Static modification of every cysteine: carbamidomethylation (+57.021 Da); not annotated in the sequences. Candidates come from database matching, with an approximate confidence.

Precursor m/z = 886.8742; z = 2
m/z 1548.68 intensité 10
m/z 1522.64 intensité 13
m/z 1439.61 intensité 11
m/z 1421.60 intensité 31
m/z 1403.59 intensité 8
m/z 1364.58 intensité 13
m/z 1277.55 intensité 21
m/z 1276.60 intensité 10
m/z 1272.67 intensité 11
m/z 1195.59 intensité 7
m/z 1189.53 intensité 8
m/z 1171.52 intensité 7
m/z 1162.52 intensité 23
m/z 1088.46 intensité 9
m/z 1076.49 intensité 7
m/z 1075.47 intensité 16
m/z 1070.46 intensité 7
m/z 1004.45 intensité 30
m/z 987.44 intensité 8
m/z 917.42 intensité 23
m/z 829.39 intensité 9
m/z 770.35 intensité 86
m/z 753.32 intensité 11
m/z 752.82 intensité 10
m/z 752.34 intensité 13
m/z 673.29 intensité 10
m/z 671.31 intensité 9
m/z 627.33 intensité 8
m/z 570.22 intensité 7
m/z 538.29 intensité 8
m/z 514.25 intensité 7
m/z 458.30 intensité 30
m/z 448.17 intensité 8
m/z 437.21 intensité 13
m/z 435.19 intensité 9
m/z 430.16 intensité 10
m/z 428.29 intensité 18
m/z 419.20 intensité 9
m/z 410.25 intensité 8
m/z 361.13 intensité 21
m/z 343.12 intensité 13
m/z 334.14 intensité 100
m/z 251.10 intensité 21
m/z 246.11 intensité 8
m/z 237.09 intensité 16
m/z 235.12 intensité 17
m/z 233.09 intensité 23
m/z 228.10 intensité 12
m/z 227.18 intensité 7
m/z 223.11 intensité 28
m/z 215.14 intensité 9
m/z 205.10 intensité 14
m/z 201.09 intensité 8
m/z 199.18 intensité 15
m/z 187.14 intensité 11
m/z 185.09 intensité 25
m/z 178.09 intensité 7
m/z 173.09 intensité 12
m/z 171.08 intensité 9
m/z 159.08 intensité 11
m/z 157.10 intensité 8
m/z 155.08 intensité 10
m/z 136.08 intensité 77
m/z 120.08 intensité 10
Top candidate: YSTGSDSASFPHTTPSM, probability 99%
Theoretical neutral mass: 1771.7359 Da
Error: -1.2 ppm
From protein: Poly(rC)-binding protein 2 (PCBP2, Q15366)
Location: 200-216
Observed mass: 1771.734 Da
Residues whose order the peaks leave open: Y1-S2, H12-T13, S16-M17
Labelled peaks: {"y2": 237.09, "y3": 334.14, "y4": 435.19, "y6": 673.29, "y7": 770.35, "y8": 917.42, "y9": 1004.45, "y10": 1075.47, "y11": 1162.52, "y12": 1277.55, "y13": 1364.58, "y14": 1421.60, "y15": 1522.64, "b2": 251.10, "b14": 1439.61, "y7-H2O": 752.34, "y14-H2O": 1403.59, "y15-H2O^2": 752.82, "b2-H2O": 233.09, "a2": 223.11, "int PS-CO": 157.10, "int TG": 159.08, "int PS": 185.09, "int STG-H2O": 228.10, "int PH": 235.12, "int STG": 246.11, "int TGSD": 361.13, "int PHTT": 437.21, "F immonium": 120.08, "Y immonium": 136.08, "y15-H2O^2+i": 753.32}

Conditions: The specimen is from Homo sapiens. Sample conditions: strain: RPE-1; material: cells; time: 2 h chase. The method of fragmentation was HCD.